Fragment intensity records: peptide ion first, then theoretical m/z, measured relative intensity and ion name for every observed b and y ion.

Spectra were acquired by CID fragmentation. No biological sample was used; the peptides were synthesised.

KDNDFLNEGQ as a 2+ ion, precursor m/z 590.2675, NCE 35
204.10 153 y2+
244.13 55 b2+
333.14 116 y3+
358.17 27 b3+
367.18 3 b6++
424.20 2 b7++
447.18 594 y4+
473.20 173 b4+
488.72 35 b8++
517.23 55 b9++
560.27 394 y5+
620.27 372 b5+
707.34 151 y6+
733.35 999 b6+
822.36 35 y7+
847.39 332 b7+
936.41 22 y8+
976.44 519 b8+
1033.46 381 b9+
1051.43 7 y9+

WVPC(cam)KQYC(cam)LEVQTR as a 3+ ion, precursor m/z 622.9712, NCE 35
276.17 10 y2+
286.15 109 b2+
336.17 2 b5++
373.21 3 y6++
383.21 8 b3+
400.20 4 b6++
404.23 10 y3+
453.23 3 y7++
481.73 10 b7++
503.29 20 y4+
534.76 6 y8++
543.24 12 b4+
561.75 14 b8++
598.79 8 y9++
632.34 15 y5+
662.84 10 y10++
671.33 2 b5+
682.81 16 b10++
732.34 7 b11++
742.85 5 y11++
745.42 15 y6+
791.38 999 y12++
796.37 7 b12++
799.39 3 b6+
840.91 3 y13++
846.90 5 b13++
905.45 7 y7+
962.46 2 b7+
1068.51 3 y8+
1122.49 1 b8+
1196.57 2 y9+
1364.61 1 b10+

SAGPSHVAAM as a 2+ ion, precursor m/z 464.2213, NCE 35
150.06 275 y1+
159.08 109 b2+
216.10 51 b3+
221.10 308 y2+
269.12 2 b6++
292.13 33 y3+
308.15 5 y6++
313.15 14 b4+
318.66 7 b7++
354.18 35 b8++
356.68 71 y7++
385.19 999 y8++
389.70 180 b9++
391.20 55 y4+
400.18 52 b5+
420.71 51 y9++
528.26 23 y5+
537.24 46 b6+
615.29 22 y6+
636.31 96 b7+
707.35 521 b8+
712.34 127 y7+
769.37 440 y8+
778.38 652 b9+
840.40 5 y9+